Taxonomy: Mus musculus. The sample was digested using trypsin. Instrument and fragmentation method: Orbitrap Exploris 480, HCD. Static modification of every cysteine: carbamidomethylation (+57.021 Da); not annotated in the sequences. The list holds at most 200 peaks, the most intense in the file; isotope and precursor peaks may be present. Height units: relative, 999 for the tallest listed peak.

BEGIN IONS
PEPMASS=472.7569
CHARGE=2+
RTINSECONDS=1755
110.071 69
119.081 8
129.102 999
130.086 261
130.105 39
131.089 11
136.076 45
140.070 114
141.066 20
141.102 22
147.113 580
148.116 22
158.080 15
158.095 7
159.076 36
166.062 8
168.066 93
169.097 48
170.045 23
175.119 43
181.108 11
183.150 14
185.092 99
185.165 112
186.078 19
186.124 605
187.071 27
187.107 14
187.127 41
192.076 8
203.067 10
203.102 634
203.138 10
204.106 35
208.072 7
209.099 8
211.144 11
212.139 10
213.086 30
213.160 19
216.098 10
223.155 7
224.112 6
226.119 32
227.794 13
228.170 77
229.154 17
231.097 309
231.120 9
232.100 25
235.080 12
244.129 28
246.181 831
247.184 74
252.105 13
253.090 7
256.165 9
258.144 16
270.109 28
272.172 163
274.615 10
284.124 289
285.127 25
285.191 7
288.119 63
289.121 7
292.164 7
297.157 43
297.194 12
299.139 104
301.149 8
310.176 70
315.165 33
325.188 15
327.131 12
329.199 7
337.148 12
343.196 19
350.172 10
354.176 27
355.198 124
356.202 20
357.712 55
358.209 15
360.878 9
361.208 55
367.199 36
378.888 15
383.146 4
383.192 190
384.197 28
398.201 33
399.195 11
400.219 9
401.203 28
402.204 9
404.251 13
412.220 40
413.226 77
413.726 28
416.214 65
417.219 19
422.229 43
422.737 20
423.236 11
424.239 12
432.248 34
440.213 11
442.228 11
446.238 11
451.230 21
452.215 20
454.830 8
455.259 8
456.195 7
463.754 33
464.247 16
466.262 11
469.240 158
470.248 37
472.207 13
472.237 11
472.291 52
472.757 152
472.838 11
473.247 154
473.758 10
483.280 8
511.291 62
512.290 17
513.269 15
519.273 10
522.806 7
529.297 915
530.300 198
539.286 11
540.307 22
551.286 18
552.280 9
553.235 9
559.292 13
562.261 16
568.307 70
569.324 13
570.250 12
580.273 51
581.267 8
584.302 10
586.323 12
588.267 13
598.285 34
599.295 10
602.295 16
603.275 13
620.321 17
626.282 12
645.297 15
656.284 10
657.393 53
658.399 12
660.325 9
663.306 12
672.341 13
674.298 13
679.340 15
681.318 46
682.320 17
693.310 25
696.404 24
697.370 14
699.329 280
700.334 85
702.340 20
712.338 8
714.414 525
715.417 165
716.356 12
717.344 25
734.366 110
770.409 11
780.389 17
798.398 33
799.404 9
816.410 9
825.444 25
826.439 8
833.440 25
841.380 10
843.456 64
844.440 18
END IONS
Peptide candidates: {"TEGKPADVK": "99%"}
Mods: none
Formula: C40H69N11O15
Cleavages seen: 8 of 8
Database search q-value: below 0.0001
Source protein: Microtubule-associated protein 4 (Map4, P27546)
Position in protein: 812-820
Taxon: Mus musculus
Residues the ladder does not order: none
Fragment annotation: y1-18 = 129.102; y1-17 = 130.086; y1-18 13C = 130.105; y1-17 13C = 131.089; internal PA-28 = 141.102; y1 = 147.113; y1 13C = 148.116; internal EG-28 = 159.076; internal PA = 169.097; internal GK = 186.124; internal EG = 187.071; internal GK 13C = 187.127; a2 = 203.102; a2 13C = 204.106; b2-18 = 213.086; y2-18 = 228.170; y2-17 = 229.154; b2 = 231.097; b2 13C = 232.100; y2 = 246.181; y2 13C = 247.184; b3-18 = 270.109; internal PAD = 284.124; internal PAD 13C = 285.127; b3 = 288.119; b3 13C = 289.121; internal EGK-18 = 297.157; internal KPA = 297.194; internal EGK = 315.165; y6^2+ = 329.199; y3-18 = 343.196; b7^2+ = 350.172; y7^2+ = 357.712; y3 = 361.208; internal PADV = 383.192; internal PADV 13C = 384.197; b4-18 = 398.201; internal EGKP = 412.220; y8-18^2+ = 413.226; y8-18^2+ 13C = 413.726; b4 = 416.214; b4 13C = 417.219; y8^2+ = 422.229; y4 = 432.248; precursor-18^2+ = 463.754; precursor-17^2+ = 464.247; precursor^2+ = 472.757; y5-18 = 511.291; y5-18 13C = 512.290; b5 = 513.269; y5 = 529.297; y5 13C = 530.300; b6 = 584.302; y6 = 657.393; y6 13C = 658.399; b7-18 = 681.318; b7-18 13C = 682.320; y7-18 = 696.404; b7 = 699.329; b7 13C = 700.334; y7 = 714.414; y7 13C = 715.417; a8 = 770.409; b8-18 = 780.389; b8 = 798.398; b8 13C = 799.404; y8-18 = 825.444; y8 = 843.456